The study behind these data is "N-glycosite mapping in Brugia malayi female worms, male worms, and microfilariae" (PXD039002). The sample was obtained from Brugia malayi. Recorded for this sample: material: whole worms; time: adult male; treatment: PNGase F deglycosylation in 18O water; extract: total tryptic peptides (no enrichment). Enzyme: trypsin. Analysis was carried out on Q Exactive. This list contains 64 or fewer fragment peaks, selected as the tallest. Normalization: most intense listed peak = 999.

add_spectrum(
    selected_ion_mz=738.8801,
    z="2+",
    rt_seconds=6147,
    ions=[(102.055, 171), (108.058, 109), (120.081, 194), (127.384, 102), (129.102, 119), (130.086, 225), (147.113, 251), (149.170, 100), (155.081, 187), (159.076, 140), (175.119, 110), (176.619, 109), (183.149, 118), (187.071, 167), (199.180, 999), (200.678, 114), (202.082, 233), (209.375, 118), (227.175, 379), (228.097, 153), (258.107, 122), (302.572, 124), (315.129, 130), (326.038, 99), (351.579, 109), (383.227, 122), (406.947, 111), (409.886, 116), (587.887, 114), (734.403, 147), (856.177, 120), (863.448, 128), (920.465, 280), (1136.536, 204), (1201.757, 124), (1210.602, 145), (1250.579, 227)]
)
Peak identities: {"y1": 147.113, "y8": 734.403, "y9": 863.448, "y10": 920.465, "y12": 1136.536, "y13": 1250.579, "b2": 227.175, "y1-H2O": 129.102, "y1-NH3": 130.086, "a2": 199.180, "internal AS": 159.076, "internal EG": 187.071, "internal NS": 202.082, "internal GEA": 258.107, "imm E": 102.055}
Match: IINSEGEAASSASIK (90%)
Mods: none | Elemental formula: C61H105N17O25 | Backbone bonds with an ion: 6 of 14 | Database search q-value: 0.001 | Protein match: Prion-like-, putative (Bma-ketn-1, A0A4E9FQM8) | Location: 2937-2951 | Protein's organism: Brugia malayi